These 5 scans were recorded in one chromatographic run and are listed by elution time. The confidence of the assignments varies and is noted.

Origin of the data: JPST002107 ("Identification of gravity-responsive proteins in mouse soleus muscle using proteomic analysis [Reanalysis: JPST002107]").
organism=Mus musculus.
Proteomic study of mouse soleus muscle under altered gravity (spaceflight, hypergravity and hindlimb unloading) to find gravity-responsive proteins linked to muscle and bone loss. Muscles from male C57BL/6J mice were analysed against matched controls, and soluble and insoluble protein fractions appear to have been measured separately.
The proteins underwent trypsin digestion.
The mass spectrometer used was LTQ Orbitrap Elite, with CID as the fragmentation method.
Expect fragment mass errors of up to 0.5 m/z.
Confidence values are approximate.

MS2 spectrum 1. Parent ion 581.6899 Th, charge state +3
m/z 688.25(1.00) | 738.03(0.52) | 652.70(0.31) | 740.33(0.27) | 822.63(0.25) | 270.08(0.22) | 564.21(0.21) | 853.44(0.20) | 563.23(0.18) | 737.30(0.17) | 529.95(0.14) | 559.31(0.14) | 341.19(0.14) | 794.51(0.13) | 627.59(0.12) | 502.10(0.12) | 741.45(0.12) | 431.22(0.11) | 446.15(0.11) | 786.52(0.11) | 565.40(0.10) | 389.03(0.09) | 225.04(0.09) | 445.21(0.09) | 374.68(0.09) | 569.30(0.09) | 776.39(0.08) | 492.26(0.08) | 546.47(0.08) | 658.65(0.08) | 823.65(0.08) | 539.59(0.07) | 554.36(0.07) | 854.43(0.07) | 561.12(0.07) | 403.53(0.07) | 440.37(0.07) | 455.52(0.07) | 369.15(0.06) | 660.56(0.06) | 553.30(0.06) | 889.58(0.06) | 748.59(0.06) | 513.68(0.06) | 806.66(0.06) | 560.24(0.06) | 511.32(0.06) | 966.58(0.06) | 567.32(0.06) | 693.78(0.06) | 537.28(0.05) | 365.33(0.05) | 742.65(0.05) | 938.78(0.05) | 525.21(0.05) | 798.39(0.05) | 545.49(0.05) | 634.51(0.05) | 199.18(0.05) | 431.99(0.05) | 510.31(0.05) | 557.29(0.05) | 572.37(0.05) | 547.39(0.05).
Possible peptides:
1. VGLVAVDKGVFVLNK(cam)K	tentative, 50%
2. VGLVAVDK(cam)GVFVLNKK	doubtful, 15%
Localization is not certain.
What each peak is, assuming the first:
m/z 688.25(1.00) (y12 2+) | 738.03(0.52) (?) | 652.70(0.31) (y11 2+) | 740.33(0.27) (?) | 822.63(0.25) (y15 2+) | 270.08(0.22) (b3) | 564.21(0.21) (?) | 853.44(0.20) (?) | 563.23(0.18) (?) | 737.30(0.17) (y13 2+) | 529.95(0.14) (y14 3+) | 559.31(0.14) (y4) | 341.19(0.14) (a4) | 794.51(0.13) (?) | 627.59(0.12) (?) | 502.10(0.12) (?) | 741.45(0.12) (?) | 431.22(0.11) (?) | 446.15(0.11) (y3) | 786.52(0.11) (?) | 565.40(0.10) (?) | 389.03(0.09) (?) | 225.04(0.09) (?) | 445.21(0.09) (?) | 374.68(0.09) (?) | 569.30(0.09) (?) | 776.39(0.08) (?) | 492.26(0.08) (y13 3+) | 546.47(0.08) (?) | 658.65(0.08) (?) | 823.65(0.08) (?) | 539.59(0.07) (?) | 554.36(0.07) (?) | 854.43(0.07) (?) | 561.12(0.07) (?) | 403.53(0.07) (?) | 440.37(0.07) (b5) | 455.52(0.07) (?) | 369.15(0.06) (b4) | 660.56(0.06) (?) | 553.30(0.06) (?) | 889.58(0.06) (?) | 748.59(0.06) (?) | 513.68(0.06) (?) | 806.66(0.06) (?) | 560.24(0.06) (y4 isotope) | 511.32(0.06) (?) | 966.58(0.06) (?) | 567.32(0.06) (?) | 693.78(0.06) (?) | 537.28(0.05) (?) | 365.33(0.05) (?) | 742.65(0.05) (?) | 938.78(0.05) (?) | 525.21(0.05) (?) | 798.39(0.05) (?) | 545.49(0.05) (y9 2+) | 634.51(0.05) (?) | 199.18(0.05) (?) | 431.99(0.05) (?) | 510.31(0.05) (?) | 557.29(0.05) (?) | 572.37(0.05) (?) | 547.39(0.05) (?).

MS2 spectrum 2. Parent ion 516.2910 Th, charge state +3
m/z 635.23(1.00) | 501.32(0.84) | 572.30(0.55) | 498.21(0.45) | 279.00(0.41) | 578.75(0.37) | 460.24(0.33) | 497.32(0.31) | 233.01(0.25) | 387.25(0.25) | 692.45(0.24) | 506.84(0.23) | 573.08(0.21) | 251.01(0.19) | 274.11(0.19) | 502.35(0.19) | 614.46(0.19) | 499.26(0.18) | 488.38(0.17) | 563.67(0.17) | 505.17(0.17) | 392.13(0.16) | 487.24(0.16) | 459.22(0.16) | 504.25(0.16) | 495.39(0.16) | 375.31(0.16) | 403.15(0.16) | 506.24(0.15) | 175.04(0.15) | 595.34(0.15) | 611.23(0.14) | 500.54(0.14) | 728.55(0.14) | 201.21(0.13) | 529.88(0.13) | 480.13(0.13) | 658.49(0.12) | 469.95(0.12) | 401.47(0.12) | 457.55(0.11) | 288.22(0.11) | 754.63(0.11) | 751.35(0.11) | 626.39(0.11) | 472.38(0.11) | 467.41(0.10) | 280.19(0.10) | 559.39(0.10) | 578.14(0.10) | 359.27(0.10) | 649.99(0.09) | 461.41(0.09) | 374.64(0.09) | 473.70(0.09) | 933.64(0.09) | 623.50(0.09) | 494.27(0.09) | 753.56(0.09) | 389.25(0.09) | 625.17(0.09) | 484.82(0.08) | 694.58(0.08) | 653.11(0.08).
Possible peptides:
1. YDLLEK(cam)NINIVR	leaning, 70%
2. YDLLE(cam)KNINIVR	doubtful, 5%
Localization is not certain.
What each peak is, assuming the first:
m/z 635.23(1.00) (y10 2+) | 501.32(0.84) (y4) | 572.30(0.55) (?) | 498.21(0.45) (?) | 279.00(0.41) (b2) | 578.75(0.37) (y9 2+) | 460.24(0.33) (?) | 497.32(0.31) (?) | 233.01(0.25) (?) | 387.25(0.25) (y3) | 692.45(0.24) (y11 2+) | 506.84(0.23) (?) | 573.08(0.21) (?) | 251.01(0.19) (a2) | 274.11(0.19) (y2) | 502.35(0.19) (y4 isotope) | 614.46(0.19) (y5) | 499.26(0.18) (?) | 488.38(0.17) (?) | 563.67(0.17) (?) | 505.17(0.17) (b4) | 392.13(0.16) (b3) | 487.24(0.16) (b4-H2O) | 459.22(0.16) (?) | 504.25(0.16) (?) | 495.39(0.16) (?) | 375.31(0.16) (?) | 403.15(0.16) (?) | 506.24(0.15) (?) | 175.04(0.15) (y1) | 595.34(0.15) (?) | 611.23(0.14) (?) | 500.54(0.14) (?) | 728.55(0.14) (?) | 201.21(0.13) (?) | 529.88(0.13) (?) | 480.13(0.13) (?) | 658.49(0.12) (?) | 469.95(0.12) (?) | 401.47(0.12) (?) | 457.55(0.11) (?) | 288.22(0.11) (?) | 754.63(0.11) (?) | 751.35(0.11) (?) | 626.39(0.11) (?) | 472.38(0.11) (?) | 467.41(0.10) (b7 2+) | 280.19(0.10) (?) | 559.39(0.10) (?) | 578.14(0.10) (?) | 359.27(0.10) (?) | 649.99(0.09) (?) | 461.41(0.09) (?) | 374.64(0.09) (?) | 473.70(0.09) (?) | 933.64(0.09) (?) | 623.50(0.09) (?) | 494.27(0.09) (?) | 753.56(0.09) (?) | 389.25(0.09) (?) | 625.17(0.09) (?) | 484.82(0.08) (?) | 694.58(0.08) (?) | 653.11(0.08) (?).

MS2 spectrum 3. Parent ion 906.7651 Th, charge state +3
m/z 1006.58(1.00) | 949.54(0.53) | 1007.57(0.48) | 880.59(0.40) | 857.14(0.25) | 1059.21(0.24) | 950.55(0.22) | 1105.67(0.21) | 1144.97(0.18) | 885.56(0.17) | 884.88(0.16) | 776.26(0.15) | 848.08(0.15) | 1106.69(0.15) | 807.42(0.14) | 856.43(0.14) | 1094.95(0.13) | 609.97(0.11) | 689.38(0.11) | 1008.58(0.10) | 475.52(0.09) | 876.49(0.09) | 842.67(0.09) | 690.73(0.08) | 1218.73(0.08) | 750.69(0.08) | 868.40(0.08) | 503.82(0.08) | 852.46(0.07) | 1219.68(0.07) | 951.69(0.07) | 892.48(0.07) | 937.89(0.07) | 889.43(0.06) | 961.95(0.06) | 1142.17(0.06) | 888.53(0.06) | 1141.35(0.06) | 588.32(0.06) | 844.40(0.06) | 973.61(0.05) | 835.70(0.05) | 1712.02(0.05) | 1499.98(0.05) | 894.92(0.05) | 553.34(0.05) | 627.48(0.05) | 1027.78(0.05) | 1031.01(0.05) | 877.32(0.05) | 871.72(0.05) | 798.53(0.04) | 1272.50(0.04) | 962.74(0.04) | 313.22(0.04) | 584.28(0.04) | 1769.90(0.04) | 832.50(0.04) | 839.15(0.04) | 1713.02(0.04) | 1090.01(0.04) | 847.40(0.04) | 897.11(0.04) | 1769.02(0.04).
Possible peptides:
1. AKVTGDEWGDN(deam)YYLVGPYTEQGVR	tentative, 60%
2. AKVTGDEWGDNYYLVGPYTEQGVR as its M+1 isotope	doubtful, 5%
The extra dalton could be deamidation or an isotope peak.
What each peak is, assuming the first:
m/z 1006.58(1.00) (y9) | 949.54(0.53) (y8) | 1007.57(0.48) (y9 isotope) | 880.59(0.40) (?) | 857.14(0.25) (b15 2+) | 1059.21(0.24) (?) | 950.55(0.22) (y8 isotope) | 1105.67(0.21) (y10) | 1144.97(0.18) (?) | 885.56(0.17) (b16 2+) | 884.88(0.16) (?) | 776.26(0.15) (?) | 848.08(0.15) (b15-H2O 2+) | 1106.69(0.15) (y10 isotope) | 807.42(0.14) (b14 2+) | 856.43(0.14) (?) | 1094.95(0.13) (?) | 609.97(0.11) (y11 2+) | 689.38(0.11) (y6) | 1008.58(0.10) (?) | 475.52(0.09) (y8 2+) | 876.49(0.09) (b16-H2O 2+) | 842.67(0.09) (?) | 690.73(0.08) (?) | 1218.73(0.08) (y11) | 750.69(0.08) (b13 2+) | 868.40(0.08) (?) | 503.82(0.08) (y9 2+) | 852.46(0.07) (y7) | 1219.68(0.07) (y11 isotope) | 951.69(0.07) (?) | 892.48(0.07) (?) | 937.89(0.07) (?) | 889.43(0.06) (?) | 961.95(0.06) (?) | 1142.17(0.06) (?) | 888.53(0.06) (?) | 1141.35(0.06) (?) | 588.32(0.06) (y5) | 844.40(0.06) (?) | 973.61(0.05) (?) | 835.70(0.05) (?) | 1712.02(0.05) (?) | 1499.98(0.05) (?) | 894.92(0.05) (?) | 553.34(0.05) (y10 2+) | 627.48(0.05) (?) | 1027.78(0.05) (?) | 1031.01(0.05) (?) | 877.32(0.05) (?) | 871.72(0.05) (?) | 798.53(0.04) (b14-H2O 2+) | 1272.50(0.04) (?) | 962.74(0.04) (?) | 313.22(0.04) (y3-H2O) | 584.28(0.04) (?) | 1769.90(0.04) (b16) | 832.50(0.04) (?) | 839.15(0.04) (?) | 1713.02(0.04) (?) | 1090.01(0.04) (?) | 847.40(0.04) (?) | 897.11(0.04) (?) | 1769.02(0.04) (?).

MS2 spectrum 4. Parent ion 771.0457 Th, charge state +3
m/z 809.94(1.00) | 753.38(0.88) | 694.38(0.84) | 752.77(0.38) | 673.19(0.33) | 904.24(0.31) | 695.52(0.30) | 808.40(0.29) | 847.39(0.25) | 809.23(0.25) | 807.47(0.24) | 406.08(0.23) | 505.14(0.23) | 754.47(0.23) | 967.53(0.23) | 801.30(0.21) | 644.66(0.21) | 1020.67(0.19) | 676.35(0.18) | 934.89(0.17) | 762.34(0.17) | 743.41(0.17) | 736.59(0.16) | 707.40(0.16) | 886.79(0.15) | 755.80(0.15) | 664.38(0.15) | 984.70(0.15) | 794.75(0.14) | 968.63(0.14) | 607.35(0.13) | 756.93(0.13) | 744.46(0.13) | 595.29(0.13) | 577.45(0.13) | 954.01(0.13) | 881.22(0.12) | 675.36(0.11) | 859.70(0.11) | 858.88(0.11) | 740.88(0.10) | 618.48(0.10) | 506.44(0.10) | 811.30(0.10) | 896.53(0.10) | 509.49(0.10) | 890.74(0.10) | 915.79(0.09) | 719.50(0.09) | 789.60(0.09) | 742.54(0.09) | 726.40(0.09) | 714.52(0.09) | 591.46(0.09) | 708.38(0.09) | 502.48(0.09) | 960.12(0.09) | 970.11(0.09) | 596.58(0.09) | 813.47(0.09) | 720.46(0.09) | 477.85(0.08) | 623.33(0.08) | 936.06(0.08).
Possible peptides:
1. SPPTVLVIC(cam)GPGNN(deam)GGDGLVC(cam)AR	leaning, 75%
2. SPPTVLVIC(cam)GPGN(deam)NGGDGLVC(cam)AR	doubtful, 25%
Localization is not certain.
What each peak is, assuming the first:
m/z 809.94(1.00) (?) | 753.38(0.88) (?) | 694.38(0.84) (b7) | 752.77(0.38) (y15 2+) | 673.19(0.33) (y14 2+) | 904.24(0.31) (b19 2+ or y9) | 695.52(0.30) (b7 isotope) | 808.40(0.29) (?) | 847.39(0.25) (y8) | 809.23(0.25) (?) | 807.47(0.24) (b8) | 406.08(0.23) (y3) | 505.14(0.23) (y4) | 754.47(0.23) (?) | 967.53(0.23) (b9) | 801.30(0.21) (?) | 644.66(0.21) (?) | 1020.67(0.19) (?) | 676.35(0.18) (b7-H2O) | 934.89(0.17) (?) | 762.34(0.17) (?) | 743.41(0.17) (?) | 736.59(0.16) (?) | 707.40(0.16) (?) | 886.79(0.15) (?) | 755.80(0.15) (?) | 664.38(0.15) (?) | 984.70(0.15) (?) | 794.75(0.14) (?) | 968.63(0.14) (b9 isotope) | 607.35(0.13) (?) | 756.93(0.13) (?) | 744.46(0.13) (?) | 595.29(0.13) (b6) | 577.45(0.13) (?) | 954.01(0.13) (?) | 881.22(0.12) (?) | 675.36(0.11) (y6) | 859.70(0.11) (?) | 858.88(0.11) (y17 2+) | 740.88(0.10) (?) | 618.48(0.10) (?) | 506.44(0.10) (?) | 811.30(0.10) (?) | 896.53(0.10) (?) | 509.49(0.10) (?) | 890.74(0.10) (?) | 915.79(0.09) (?) | 719.50(0.09) (?) | 789.60(0.09) (?) | 742.54(0.09) (?) | 726.40(0.09) (?) | 714.52(0.09) (?) | 591.46(0.09) (?) | 708.38(0.09) (?) | 502.48(0.09) (?) | 960.12(0.09) (?) | 970.11(0.09) (?) | 596.58(0.09) (?) | 813.47(0.09) (?) | 720.46(0.09) (?) | 477.85(0.08) (?) | 623.33(0.08) (?) | 936.06(0.08) (?).

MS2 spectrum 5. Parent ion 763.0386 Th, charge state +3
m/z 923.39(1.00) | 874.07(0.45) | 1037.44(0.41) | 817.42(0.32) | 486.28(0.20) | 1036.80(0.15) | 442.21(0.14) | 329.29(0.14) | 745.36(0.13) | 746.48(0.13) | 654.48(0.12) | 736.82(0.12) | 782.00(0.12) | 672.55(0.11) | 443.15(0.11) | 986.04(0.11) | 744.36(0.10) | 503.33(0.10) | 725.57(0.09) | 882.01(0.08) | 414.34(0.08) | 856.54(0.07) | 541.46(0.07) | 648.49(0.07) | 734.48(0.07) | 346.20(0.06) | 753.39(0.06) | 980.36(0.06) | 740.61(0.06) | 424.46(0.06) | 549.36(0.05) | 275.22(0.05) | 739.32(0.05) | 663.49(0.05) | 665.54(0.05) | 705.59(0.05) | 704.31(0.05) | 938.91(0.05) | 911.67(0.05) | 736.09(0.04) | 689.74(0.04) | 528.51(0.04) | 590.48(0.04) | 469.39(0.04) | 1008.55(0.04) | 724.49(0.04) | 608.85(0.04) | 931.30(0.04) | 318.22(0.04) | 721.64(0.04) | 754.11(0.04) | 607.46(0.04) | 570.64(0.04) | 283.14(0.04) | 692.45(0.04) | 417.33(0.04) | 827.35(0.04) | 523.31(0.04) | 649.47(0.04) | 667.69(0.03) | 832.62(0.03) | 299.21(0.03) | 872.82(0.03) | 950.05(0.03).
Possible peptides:
1. DVGGIVLAN(deam)AC(cam)GPC(cam)IGQWDRK	leaning, 80%
2. DVGGIVLANAC(cam)GPC(cam)IGQ(deam)WDRK	doubtful, 10%
Localization is not certain.
What each peak is, assuming the first:
m/z 923.39(1.00) (y16 2+) | 874.07(0.45) (y15 2+) | 1037.44(0.41) (y19 2+) | 817.42(0.32) (y14 2+) | 486.28(0.20) (?) | 1036.80(0.15) (?) | 442.21(0.14) (b5) | 329.29(0.14) (b4) | 745.36(0.13) (?) | 746.48(0.13) (?) | 654.48(0.12) (b7) | 736.82(0.12) (?) | 782.00(0.12) (y13 2+) | 672.55(0.11) (?) | 443.15(0.11) (?) | 986.04(0.11) (?) | 744.36(0.10) (?) | 503.33(0.10) (?) | 725.57(0.09) (b8) | 882.01(0.08) (?) | 414.34(0.08) (?) | 856.54(0.07) (?) | 541.46(0.07) (b6) | 648.49(0.07) (?) | 734.48(0.07) (?) | 346.20(0.06) (?) | 753.39(0.06) (?) | 980.36(0.06) (?) | 740.61(0.06) (?) | 424.46(0.06) (?) | 549.36(0.05) (?) | 275.22(0.05) (?) | 739.32(0.05) (?) | 663.49(0.05) (?) | 665.54(0.05) (?) | 705.59(0.05) (?) | 704.31(0.05) (?) | 938.91(0.05) (?) | 911.67(0.05) (b10) | 736.09(0.04) (?) | 689.74(0.04) (?) | 528.51(0.04) (?) | 590.48(0.04) (?) | 469.39(0.04) (?) | 1008.55(0.04) (?) | 724.49(0.04) (y12 2+) | 608.85(0.04) (?) | 931.30(0.04) (?) | 318.22(0.04) (?) | 721.64(0.04) (?) | 754.11(0.04) (?) | 607.46(0.04) (?) | 570.64(0.04) (?) | 283.14(0.04) (?) | 692.45(0.04) (?) | 417.33(0.04) (?) | 827.35(0.04) (?) | 523.31(0.04) (?) | 649.47(0.04) (?) | 667.69(0.03) (?) | 832.62(0.03) (?) | 299.21(0.03) (?) | 872.82(0.03) (?) | 950.05(0.03) (?).